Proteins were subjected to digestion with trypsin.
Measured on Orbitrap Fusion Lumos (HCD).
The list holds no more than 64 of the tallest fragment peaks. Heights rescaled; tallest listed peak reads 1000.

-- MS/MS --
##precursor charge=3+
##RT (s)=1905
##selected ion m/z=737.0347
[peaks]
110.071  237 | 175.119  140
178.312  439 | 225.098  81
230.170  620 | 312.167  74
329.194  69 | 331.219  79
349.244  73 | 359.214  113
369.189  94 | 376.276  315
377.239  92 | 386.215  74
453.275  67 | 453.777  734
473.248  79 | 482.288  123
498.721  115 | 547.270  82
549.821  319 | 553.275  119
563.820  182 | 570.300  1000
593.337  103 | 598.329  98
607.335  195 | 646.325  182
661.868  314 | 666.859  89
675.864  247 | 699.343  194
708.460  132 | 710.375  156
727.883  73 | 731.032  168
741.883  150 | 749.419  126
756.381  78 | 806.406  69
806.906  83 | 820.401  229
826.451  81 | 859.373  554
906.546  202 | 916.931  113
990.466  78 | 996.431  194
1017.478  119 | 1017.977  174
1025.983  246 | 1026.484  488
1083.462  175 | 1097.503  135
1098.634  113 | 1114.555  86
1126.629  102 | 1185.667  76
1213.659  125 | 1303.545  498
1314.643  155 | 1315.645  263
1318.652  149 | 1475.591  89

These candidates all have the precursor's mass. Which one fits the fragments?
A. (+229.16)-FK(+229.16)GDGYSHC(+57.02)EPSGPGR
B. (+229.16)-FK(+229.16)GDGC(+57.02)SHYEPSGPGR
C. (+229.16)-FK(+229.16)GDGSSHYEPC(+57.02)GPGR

A. Matching b and y ions: 23 for A, 15 for B and 11 for C.

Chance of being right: 99%
Fragment assignments: {"110.071": "immonium H", "175.119": "y1", "225.098": "int. SH", "230.170": "tag ion", "312.167": "y3-NH3", "329.194": "y3", "349.244": "a1", "369.189": "y4-NH3", "377.239": "b1", "386.215": "y4", "453.777": "b4^2", "473.248": "y5", "482.288": "b5^2", "498.721": "y9^2", "553.275": "y6-NH3", "563.820": "b6^2", "570.300": "y6", "598.329": "b7-H2O^2", "607.335": "b7^2", "666.859": "b8-H2O^2", "675.864": "b8^2", "699.343": "y7", "731.032": "precursor-H2O^3", "820.401": "b10^2", "859.373": "y8", "906.546": "b4", "916.931": "y15^2", "996.431": "y9", "1083.462": "y10", "1098.634": "a6", "1126.629": "b6", "1185.667": "a7", "1213.659": "b7", "1303.545": "y12", "1475.591": "y14"}